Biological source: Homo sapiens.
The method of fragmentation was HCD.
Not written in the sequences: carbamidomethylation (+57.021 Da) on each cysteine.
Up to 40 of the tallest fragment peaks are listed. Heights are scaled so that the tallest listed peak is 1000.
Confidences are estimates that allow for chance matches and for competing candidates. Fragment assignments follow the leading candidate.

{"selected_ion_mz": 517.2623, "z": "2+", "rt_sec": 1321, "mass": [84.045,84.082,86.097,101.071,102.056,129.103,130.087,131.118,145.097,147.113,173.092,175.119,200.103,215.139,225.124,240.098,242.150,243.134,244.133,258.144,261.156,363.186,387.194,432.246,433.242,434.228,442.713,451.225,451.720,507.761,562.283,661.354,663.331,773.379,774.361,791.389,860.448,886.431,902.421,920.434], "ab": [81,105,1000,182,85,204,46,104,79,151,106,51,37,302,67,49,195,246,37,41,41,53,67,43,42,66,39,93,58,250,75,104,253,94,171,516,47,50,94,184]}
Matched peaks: 84.045 Imm-E-H2O, 84.082 Imm-K-NH3, 86.097 Imm-L/I, 101.071 Imm-Q, 102.056 Imm-E, 129.103 y1-H2O, 130.087 y1-NH3, 147.113 y1, 200.103 QA internal, 215.139 a2, 225.124 b2-H2O, 243.134 b2, 258.144 y2-H2O, 363.186 y3, 387.194 y7-H2O++, 434.228 y4, 562.283 y5, 663.331 y6, 773.379 y7-H2O, 774.361 y7-NH3, 791.389 y7, 902.421 y8-H2O, 920.434 y8
Putative IDs:
  IEQTQASEK (probable, 90%)
Calculated monoisotopic mass: 1032.5088 Da
Mass error: +1.3 ppm
Precursor neutral mass: 1032.510 Da